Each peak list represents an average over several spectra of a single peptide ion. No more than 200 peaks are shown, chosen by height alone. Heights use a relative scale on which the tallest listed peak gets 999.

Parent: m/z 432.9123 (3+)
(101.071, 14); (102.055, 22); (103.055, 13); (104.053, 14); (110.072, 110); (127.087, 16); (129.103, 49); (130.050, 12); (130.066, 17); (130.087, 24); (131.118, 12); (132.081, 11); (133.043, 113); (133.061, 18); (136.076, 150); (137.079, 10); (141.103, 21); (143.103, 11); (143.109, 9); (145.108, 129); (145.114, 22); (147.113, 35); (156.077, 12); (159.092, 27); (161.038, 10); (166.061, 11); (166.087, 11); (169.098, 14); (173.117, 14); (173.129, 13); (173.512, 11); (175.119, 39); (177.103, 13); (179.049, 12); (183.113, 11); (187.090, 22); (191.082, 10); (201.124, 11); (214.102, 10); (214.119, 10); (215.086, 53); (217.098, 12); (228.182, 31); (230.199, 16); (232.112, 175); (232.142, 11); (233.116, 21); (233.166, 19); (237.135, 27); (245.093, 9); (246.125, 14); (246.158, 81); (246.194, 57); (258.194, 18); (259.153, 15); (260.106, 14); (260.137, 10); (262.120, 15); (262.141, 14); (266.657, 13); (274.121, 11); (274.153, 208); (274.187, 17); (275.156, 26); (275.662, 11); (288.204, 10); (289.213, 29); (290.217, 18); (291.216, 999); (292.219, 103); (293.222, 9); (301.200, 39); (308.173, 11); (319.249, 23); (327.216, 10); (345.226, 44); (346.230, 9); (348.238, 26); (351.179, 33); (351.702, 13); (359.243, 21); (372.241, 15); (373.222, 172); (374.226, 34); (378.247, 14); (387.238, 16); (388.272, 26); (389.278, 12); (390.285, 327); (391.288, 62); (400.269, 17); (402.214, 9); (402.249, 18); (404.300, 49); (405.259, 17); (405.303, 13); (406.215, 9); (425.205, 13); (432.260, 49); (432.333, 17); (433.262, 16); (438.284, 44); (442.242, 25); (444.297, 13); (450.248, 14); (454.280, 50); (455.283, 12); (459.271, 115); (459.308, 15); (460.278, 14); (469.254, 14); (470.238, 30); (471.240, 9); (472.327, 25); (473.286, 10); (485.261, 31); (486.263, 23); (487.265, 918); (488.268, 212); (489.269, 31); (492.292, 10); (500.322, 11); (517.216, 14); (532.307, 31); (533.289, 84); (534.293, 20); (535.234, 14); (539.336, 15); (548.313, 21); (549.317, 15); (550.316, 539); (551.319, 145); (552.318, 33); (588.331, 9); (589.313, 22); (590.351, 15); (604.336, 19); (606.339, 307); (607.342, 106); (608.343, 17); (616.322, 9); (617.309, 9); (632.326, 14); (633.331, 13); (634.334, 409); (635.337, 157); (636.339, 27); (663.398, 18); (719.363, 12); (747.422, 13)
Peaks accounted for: y1 = 291.216; b3 = 487.265; y3 = 550.316; b4 = 634.334; y2 = 390.285; a4 = 606.339; b3 iso1 = 488.268; b1 = 274.153; internal-C[+57.0215]V-CO = 232.112; b2 = 373.222; b4 iso1 = 635.337; y3 iso1 = 551.319; whole tag = 145.108; a3 = 459.271; imm(C(cam)) = 133.043; a4 iso1 = 607.342; y1 iso1 = 292.219; y3-NH3 = 533.289; a1 = 246.158; y2 iso1 = 391.288; a2 = 345.226; b2 iso1 = 374.226; y3 iso2 = 552.318; y3-H2O = 532.307; b3 iso2 = 489.269; b3-NH3 = 470.238; b4 iso2 = 636.339; b1 iso1 = 275.156; imm(E) = 102.055; internal-C[+57.0215]V-CO iso1 = 233.116; y3-NH3 iso1 = 534.293; y4 = 663.398; a4 iso2 = 608.343; y1-NH3 = 274.187; internal-NF = 262.120; internal-NFIC[+57.0215] = 535.234; a3 iso1 = 460.278; internal-C[+57.0215]V = 260.106; b3-H2O = 469.254; internal-IC[+57.0215]-CO = 246.125; b5 = 747.422; y3^2 = 275.662; internal-IC[+57.0215] = 274.121; internal-VN = 214.119; y1 iso2 = 293.222; a2 iso1 = 346.230; b3-NH3 iso1 = 471.240; b4-H2O = 616.322; b4-NH3 = 617.309
Best hit: [+144.1021]-EVNFIC[+57.0215]VK[+144.1021] (confident)
Mods: an iTRAQ 4-plex tag on the N-terminus, carbamidomethylation on C6 and an iTRAQ 4-plex tag on K8
Chemical formula: C53[13C]6H97N13[15N]2O15S
Order not fixed by the main ion series: none

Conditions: Source organism: Plasmodium falciparum. Fragmentation by HCD.